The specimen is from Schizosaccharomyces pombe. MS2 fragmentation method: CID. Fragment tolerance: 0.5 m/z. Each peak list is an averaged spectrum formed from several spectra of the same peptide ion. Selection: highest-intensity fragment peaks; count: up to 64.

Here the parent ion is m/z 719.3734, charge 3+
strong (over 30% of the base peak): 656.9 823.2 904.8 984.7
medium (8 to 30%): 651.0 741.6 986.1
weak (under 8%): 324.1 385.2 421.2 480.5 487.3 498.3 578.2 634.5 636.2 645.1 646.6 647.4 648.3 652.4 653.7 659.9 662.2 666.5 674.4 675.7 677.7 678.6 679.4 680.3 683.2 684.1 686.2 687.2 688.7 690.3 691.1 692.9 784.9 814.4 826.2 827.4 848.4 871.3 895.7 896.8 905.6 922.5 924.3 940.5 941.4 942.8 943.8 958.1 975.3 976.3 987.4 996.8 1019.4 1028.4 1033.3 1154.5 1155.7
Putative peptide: TSC[Carbamidomethyl]YYTLITLNQTVLTHK [99%]
Intensity explained: 67%; Bond coverage: 10 of 17; Protein match: Uncharacterized protein C4F10.09c (SPAC4F10.09c, O36021); Location: 283-300; Taxon: Schizosaccharomyces pombe
Assignments: 984.7: y(16)^2+ | 904.8: y(15)^2+ | 823.2: y(14)^2+ | 656.9: y(16)^3+ or b(11)-18^2+ | 741.6: y(13)^2+ | 651.0: y(16)-18^3+ or y(16)-17^3+ | 940.5: y(8) | 634.5: y(11)^2+ | 691.1: y(12)^2+ | 385.2: y(3) | 1154.5: y(10) | 498.3: y(4) | 871.3: b(7)-18 | 941.4: y(8) iso1 | 1155.7: y(10) iso1